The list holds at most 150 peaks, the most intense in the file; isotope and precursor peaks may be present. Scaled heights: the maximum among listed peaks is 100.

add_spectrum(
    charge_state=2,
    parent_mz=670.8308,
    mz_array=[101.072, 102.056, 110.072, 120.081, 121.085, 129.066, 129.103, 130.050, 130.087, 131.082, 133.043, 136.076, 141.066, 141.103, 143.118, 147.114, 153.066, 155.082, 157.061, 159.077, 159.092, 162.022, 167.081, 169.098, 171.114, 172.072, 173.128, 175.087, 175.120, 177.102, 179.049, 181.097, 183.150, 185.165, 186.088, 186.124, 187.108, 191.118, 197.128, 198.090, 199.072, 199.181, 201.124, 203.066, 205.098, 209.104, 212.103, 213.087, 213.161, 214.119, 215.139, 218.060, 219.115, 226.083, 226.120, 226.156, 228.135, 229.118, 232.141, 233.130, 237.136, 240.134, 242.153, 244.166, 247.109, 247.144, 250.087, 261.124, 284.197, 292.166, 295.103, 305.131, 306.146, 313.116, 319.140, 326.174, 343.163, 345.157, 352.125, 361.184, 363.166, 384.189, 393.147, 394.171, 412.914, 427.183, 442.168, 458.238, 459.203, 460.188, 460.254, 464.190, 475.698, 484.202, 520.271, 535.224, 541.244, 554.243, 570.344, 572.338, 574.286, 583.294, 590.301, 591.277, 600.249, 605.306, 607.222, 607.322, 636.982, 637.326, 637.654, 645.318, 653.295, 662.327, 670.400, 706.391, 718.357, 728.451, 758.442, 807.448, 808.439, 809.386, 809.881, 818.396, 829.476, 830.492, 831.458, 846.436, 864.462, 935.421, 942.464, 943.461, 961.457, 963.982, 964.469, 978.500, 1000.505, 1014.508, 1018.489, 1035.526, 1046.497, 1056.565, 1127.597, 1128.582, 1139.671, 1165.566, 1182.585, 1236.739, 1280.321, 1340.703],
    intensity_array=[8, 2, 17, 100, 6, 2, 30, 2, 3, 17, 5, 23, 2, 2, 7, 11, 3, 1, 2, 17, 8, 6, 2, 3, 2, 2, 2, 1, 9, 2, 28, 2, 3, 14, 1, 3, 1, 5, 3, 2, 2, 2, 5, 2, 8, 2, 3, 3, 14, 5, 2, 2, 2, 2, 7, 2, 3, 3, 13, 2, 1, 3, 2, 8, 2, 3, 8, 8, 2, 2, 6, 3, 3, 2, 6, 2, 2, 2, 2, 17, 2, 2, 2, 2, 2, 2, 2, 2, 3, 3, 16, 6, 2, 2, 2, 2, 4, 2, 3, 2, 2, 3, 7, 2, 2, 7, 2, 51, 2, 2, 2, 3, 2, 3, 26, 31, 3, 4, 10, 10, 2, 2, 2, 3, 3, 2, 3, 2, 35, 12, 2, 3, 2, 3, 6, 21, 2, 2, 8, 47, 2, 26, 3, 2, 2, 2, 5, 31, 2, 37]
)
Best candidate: SAFGNGTVFVE(+57.02)R, probability 0.70; or other, probability 0.30
Precursor neutral mass: 1339.647 Da
Fragment ions: 120.081 immonium F, 121.085 immonium F isotope, 131.082 a2+, 141.066 b2-H2O+, 159.077 b2+, 172.072 int. GN, 173.128 int. TV-CO, 175.120 y1+, 177.102 int. FG-CO, 191.118 int. AF-CO, 201.124 int. TV, 205.098 int. FG, 219.115 int. AF, 247.144 int. VF, 306.146 b3+, 319.140 int. FGN, 345.157 b4-H2O+, 361.184 y2+, 363.166 b4+, 459.203 b5-H2O+, 460.188 b5-NH3+, 460.254 y3+, 583.294 y10-NH3++, 590.301 y4-NH3+, 607.322 y4+, 662.327 precursor-NH3++, 706.391 y5+, 864.462 y7+, 978.500 y8+, 1035.526 y9+, 1165.566 y10-NH3+, 1182.585 y10+

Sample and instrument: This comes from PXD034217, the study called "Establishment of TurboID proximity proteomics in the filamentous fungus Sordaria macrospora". Organism of origin: Sordaria macrospora. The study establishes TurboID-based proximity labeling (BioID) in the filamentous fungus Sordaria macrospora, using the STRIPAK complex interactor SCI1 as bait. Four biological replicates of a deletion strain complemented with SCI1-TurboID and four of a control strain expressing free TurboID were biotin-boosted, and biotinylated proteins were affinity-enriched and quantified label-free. Conditions of this sample: material: mycelium; medium: Sordaria Westergaard's medium with 50 nM biotin and 40 mg/L arginine; time: 4 days growth; treatment: biotin boost 10 µM, 30 min; extract: biotin affinity purification (Strep-Tactin). The digest was prepared with trypsin. The instrument in this experiment was Q Exactive HF. Charge deconvolution was applied to those fragments whose charge was readable.